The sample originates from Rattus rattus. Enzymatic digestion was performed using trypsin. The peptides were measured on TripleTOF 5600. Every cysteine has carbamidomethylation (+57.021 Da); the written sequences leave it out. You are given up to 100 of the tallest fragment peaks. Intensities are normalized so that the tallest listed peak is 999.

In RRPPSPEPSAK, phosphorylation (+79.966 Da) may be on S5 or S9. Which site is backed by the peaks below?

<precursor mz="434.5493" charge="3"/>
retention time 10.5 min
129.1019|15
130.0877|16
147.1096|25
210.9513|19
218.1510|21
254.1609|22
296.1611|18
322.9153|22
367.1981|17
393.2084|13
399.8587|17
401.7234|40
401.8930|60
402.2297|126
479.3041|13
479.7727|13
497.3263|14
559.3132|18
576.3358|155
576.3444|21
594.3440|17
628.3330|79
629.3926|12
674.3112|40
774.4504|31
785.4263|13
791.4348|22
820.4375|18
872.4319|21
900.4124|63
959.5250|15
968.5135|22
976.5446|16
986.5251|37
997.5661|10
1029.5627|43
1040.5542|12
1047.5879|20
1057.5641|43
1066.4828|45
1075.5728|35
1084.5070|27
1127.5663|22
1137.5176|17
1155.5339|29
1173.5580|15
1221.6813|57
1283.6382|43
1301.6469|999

Assigned site S5: RRPPS(+79.97)PEPSAK. Modification at S5 explains y4 at 402.2297, y6 at 628.3330 and b7 at 900.4124; modification at S9 does not.

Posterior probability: 99%
Interpreted peaks: y1-18 = 129.1019, y1-17 = 130.0877, y2 = 218.1510, b4(2+) = 254.1609, b7-98(2+) = 401.7234, precursor-98(3+) = 401.8930, y4 = 402.2297, b5-98 = 576.3358, y6 = 628.3330, b5 = 674.3112, b7 = 900.4124, b9-98 = 986.5251, b10-98 = 1057.5641, b9-18 = 1066.4828, b9 = 1084.5070, b10-18 = 1137.5176, b10 = 1155.5339, precursor = 1301.6469